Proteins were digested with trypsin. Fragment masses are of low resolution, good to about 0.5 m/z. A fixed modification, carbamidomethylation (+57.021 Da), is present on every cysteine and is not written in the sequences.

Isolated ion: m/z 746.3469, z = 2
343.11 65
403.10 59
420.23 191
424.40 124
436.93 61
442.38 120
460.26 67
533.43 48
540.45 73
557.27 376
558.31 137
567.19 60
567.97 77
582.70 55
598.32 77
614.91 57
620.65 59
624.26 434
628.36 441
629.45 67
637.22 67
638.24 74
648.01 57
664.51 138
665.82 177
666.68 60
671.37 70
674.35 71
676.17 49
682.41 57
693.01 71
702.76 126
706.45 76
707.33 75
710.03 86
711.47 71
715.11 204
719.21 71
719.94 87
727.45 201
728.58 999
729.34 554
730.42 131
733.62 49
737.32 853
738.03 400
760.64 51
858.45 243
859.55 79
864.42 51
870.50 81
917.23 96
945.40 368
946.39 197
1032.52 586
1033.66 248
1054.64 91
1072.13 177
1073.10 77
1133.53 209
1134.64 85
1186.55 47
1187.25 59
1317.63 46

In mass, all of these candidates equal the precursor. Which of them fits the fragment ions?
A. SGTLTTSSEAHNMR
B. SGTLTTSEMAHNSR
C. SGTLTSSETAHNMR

C, SGTLTSSETAHNMR. Ion matches (b and y): 15 for A, 11 for B and 17 for C.

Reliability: 99%
Assignments:
- 420.23: y3
- 442.38: b5-H2O
- 460.26: b5
- 557.27: y4
- 558.31: y4 M+1
- 567.19: y10++
- 624.26: y11++
- 628.36: y5
- 629.45: y5 M+1
- 674.35: y12++
- 702.76: y13++
- 737.32: precursor-H2O++
- 858.45: y7
- 859.55: y7 M+1
- 864.42: b9
- 945.40: y8
- 946.39: y8 M+1
- 1032.52: y9
- 1033.66: y9 M+1
- 1054.64: b11-H2O
- 1133.53: y10
- 1134.64: y10 M+1
- 1186.55: b12
- 1317.63: b13